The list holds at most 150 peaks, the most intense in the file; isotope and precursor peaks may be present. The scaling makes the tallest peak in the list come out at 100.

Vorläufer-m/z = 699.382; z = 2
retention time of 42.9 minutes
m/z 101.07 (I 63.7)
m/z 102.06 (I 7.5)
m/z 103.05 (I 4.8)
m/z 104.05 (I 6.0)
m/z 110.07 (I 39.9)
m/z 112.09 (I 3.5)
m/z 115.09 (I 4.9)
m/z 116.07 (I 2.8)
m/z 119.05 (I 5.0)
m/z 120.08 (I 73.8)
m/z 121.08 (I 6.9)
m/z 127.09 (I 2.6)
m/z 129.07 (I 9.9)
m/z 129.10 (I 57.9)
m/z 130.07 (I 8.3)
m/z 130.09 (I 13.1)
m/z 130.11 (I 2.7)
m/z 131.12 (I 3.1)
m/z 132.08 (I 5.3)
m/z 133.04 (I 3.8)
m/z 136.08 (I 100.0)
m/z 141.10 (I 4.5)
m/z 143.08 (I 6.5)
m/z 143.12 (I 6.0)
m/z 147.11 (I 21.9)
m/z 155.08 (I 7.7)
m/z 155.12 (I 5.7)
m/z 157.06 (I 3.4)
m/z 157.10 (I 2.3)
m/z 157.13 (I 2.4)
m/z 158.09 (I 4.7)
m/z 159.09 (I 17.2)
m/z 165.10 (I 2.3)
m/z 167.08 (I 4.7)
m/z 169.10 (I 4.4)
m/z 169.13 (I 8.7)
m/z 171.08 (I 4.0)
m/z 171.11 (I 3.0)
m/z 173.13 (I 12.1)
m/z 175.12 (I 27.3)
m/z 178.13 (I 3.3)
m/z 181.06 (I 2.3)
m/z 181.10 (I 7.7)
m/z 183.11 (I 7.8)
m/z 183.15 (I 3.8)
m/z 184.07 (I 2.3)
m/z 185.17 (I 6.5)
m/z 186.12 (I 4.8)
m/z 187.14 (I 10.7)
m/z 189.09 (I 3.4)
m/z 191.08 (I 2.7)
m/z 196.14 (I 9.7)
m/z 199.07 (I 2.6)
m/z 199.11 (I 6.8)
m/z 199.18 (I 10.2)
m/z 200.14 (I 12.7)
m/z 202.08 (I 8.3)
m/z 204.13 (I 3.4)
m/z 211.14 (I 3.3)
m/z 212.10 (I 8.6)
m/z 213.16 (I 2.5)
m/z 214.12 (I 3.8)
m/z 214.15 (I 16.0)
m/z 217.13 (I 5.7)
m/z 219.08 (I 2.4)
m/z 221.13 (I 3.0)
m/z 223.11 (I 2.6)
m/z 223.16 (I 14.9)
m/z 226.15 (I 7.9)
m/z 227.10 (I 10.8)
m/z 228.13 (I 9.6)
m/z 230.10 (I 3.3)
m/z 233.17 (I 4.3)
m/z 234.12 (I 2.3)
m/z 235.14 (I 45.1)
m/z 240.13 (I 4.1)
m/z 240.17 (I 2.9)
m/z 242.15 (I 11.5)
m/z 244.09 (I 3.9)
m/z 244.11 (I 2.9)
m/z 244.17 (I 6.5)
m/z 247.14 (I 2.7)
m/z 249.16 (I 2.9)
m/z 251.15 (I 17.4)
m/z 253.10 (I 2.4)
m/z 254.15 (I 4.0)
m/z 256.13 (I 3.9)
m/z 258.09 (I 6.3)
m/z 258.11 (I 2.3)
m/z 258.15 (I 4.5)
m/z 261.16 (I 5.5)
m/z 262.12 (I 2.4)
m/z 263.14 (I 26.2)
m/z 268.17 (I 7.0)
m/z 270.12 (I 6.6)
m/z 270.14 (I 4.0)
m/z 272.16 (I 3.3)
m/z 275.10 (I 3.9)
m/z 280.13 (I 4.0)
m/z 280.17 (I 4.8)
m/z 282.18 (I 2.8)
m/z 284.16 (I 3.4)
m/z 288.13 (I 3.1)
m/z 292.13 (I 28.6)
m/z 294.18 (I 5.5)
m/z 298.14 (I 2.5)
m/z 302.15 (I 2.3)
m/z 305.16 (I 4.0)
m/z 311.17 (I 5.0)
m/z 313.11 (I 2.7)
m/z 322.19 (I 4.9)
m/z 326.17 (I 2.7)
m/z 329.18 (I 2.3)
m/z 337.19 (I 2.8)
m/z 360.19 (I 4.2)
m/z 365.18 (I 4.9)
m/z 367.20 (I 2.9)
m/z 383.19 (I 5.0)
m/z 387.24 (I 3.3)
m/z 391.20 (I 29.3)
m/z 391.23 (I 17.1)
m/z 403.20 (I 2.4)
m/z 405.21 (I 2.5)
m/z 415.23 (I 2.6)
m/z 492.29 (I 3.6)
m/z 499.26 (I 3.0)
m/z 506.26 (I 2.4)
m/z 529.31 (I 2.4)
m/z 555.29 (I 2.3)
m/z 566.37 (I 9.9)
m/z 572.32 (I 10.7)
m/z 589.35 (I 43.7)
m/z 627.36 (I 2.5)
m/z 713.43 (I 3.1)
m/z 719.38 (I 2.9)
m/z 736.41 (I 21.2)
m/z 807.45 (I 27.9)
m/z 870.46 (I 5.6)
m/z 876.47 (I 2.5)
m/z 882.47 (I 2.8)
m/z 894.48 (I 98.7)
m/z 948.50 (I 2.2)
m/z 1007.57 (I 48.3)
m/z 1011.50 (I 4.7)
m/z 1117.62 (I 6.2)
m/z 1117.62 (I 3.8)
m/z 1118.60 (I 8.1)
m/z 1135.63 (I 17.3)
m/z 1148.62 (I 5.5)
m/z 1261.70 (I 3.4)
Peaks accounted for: 175.12: y1 +R | 322.19: y2 +F | 492.29: y4 +GI | 589.35: y5 +P | 736.41: y6 +F | 807.45: y7 +A | 894.48: y8 +S | 1007.57: y9 +I | 1135.63: y10 +Q | 263.14: b2 +VY | 391.20: b3 +Q | 158.09: y1-NH3 | 305.16: y2-NH3 | 572.32: y5-NH3 | 719.38: y6-NH3 | 876.47: y8-H2O | 1117.62: y10-H2O | 1118.60: y10-NH3 | 235.14: a2 | 127.09: internal PG-CO | 143.12: internal GI-CO | 155.08: internal PG | 171.11: internal GI | 214.15: internal QI-CO | 233.17: internal IF-CO | 242.15: internal QI | 254.15: internal ISA-H2O | 261.16: internal IF | 268.17: internal PGI | 272.16: internal ISA | 292.13: internal YQ | 302.15: internal FPG | 311.17: internal QIS-H2O | 329.18: internal QIS | 403.20: internal SAFP | 405.21: internal YQI | 415.23: internal FPGI | 101.07: imm. Q | 112.09: imm. R-NH3 | 120.08: imm. F | 136.08: imm. Y | 121.08: imm. F M+1
Proposed peptides:
#1 VYQISAFPGIFR (secure)
Modified residues: none | Molecular formula: C68H100N16O16 | Share of listed intensity explained: 54% | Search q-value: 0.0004 | Organism: Plasmodium falciparum | Neutral mass: 1396.749 Da | Stretches of unproven order: V1-Y2, G9-I10

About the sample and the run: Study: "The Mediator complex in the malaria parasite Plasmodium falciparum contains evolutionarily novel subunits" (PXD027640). The material is from Plasmodium falciparum 3D7. Recorded for this sample: strain: 3D7; genotype: PfMed31 HA-tagged; treatment: bait: PfMed31-HA. Digestion protease: trypsin. Tandem mass spectra were obtained on Q Exactive.